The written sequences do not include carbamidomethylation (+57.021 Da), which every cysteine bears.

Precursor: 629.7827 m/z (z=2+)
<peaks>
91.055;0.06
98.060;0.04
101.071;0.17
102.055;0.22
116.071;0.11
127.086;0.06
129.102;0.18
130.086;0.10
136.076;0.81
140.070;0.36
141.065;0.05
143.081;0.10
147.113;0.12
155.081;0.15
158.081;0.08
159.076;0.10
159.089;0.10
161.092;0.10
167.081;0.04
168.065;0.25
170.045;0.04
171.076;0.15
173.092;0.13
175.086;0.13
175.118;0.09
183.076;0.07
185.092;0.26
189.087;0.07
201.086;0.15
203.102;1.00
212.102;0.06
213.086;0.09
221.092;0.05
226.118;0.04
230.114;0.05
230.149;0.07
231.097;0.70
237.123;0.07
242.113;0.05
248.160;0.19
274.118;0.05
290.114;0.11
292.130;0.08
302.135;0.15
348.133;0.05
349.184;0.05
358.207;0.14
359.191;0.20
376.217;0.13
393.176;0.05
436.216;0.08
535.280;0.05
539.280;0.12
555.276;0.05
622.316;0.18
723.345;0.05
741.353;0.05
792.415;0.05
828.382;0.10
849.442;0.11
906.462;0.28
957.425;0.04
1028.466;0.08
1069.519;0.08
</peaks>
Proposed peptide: TEAESW[Oxidation]YQTK
Confidence: more likely than not
Neutral mass: 1257.551 Da
Ion assignments:
<peaks>
91.055;0.06 (none)
98.060;0.04 (none)
101.071;0.17 (imm Q)
102.055;0.22 (imm E)
116.071;0.11 (none)
127.086;0.06 (none)
129.102;0.18 (y1-H2O)
130.086;0.10 (y1-NH3)
136.076;0.81 (imm Y)
140.070;0.36 (none)
141.065;0.05 (none)
143.081;0.10 (none)
147.113;0.12 (y1)
155.081;0.15 (none)
158.081;0.08 (none)
159.076;0.10 (none)
159.089;0.10 (imm W)
161.092;0.10 (none)
167.081;0.04 (none)
168.065;0.25 (none)
170.045;0.04 (none)
171.076;0.15 (none)
173.092;0.13 (int(EA-CO))
175.086;0.13 (none)
175.118;0.09 (none)
183.076;0.07 (int(EA-H2O))
185.092;0.26 (none)
189.087;0.07 (none)
201.086;0.15 (int(EA))
203.102;1.00 (a2)
212.102;0.06 (int(QT-H2O))
213.086;0.09 (b2-H2O)
221.092;0.05 (none)
226.118;0.04 (none)
230.114;0.05 (int(QT))
230.149;0.07 (y2-H2O)
231.097;0.70 (b2)
237.123;0.07 (none)
242.113;0.05 (none)
248.160;0.19 (y2)
274.118;0.05 (none)
290.114;0.11 (int(SW[Oxidation]))
292.130;0.08 (int(YQ))
302.135;0.15 (b3)
348.133;0.05 (none)
349.184;0.05 (none)
358.207;0.14 (y3-H2O)
359.191;0.20 (y3-NH3)
376.217;0.13 (y3)
393.176;0.05 (int(YQT))
436.216;0.08 (none)
535.280;0.05 (none)
539.280;0.12 (y4)
555.276;0.05 (none)
622.316;0.18 (none)
723.345;0.05 (y5-H2O)
741.353;0.05 (y5)
792.415;0.05 (none)
828.382;0.10 (y6)
849.442;0.11 (none)
906.462;0.28 (none)
957.425;0.04 (y7)
1028.466;0.08 (y8)
1069.519;0.08 (none)
</peaks>

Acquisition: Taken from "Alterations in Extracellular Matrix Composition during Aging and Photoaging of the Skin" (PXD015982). The material is from Homo sapiens. The sample: material: skin, inner arm (sun-protected). Digest: trypsin. Mass spectrometer used: LTQ Orbitrap Velos.